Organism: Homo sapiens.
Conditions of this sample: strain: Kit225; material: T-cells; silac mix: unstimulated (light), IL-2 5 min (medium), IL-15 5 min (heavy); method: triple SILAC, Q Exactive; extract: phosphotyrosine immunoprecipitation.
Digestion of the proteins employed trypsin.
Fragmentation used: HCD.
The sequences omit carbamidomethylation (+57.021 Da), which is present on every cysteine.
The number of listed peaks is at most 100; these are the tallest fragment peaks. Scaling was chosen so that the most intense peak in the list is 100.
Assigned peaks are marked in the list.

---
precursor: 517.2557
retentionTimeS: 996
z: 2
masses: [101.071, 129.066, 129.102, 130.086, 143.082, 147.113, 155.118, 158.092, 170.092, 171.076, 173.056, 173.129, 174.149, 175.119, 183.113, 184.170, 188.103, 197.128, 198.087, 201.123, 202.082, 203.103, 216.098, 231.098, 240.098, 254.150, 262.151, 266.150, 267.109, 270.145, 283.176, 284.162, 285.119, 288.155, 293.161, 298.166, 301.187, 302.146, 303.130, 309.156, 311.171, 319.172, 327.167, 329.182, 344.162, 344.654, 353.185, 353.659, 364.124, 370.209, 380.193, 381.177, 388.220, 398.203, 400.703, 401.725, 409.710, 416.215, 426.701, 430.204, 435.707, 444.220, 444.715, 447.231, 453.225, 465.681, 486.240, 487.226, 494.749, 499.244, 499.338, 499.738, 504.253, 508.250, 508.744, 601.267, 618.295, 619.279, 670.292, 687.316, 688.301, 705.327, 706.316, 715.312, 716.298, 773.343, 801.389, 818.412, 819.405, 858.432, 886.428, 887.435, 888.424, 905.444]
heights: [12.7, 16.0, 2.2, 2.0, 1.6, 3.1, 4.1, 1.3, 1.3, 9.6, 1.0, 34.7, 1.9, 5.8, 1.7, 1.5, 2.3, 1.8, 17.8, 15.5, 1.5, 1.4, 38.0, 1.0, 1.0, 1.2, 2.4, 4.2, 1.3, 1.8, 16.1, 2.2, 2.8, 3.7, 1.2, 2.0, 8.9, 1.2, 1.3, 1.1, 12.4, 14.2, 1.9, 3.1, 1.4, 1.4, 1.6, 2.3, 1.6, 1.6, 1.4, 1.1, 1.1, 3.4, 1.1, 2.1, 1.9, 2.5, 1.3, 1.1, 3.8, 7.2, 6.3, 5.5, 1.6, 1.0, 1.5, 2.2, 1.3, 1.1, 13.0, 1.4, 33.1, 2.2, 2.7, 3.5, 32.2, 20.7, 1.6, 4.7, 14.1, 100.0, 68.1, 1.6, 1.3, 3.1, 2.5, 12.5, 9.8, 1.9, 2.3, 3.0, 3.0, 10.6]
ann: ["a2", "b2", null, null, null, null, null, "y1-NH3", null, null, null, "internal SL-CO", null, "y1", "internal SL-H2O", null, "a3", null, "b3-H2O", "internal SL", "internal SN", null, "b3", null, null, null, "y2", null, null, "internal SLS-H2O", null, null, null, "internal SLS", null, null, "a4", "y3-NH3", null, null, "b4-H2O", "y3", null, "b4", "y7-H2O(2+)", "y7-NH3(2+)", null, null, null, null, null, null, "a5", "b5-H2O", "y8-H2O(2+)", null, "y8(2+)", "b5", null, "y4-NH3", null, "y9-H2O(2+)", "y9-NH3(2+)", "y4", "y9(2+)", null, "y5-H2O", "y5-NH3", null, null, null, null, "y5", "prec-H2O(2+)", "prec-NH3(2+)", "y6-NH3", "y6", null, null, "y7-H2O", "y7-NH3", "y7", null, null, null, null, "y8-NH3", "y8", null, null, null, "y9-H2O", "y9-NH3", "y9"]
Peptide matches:
1) GASLSNGQGSR | 0.99
Precursor mass error: +1.9 ppm; Neutral mass: 1032.497 Da; Order not fixed by the main ion series: G1-A2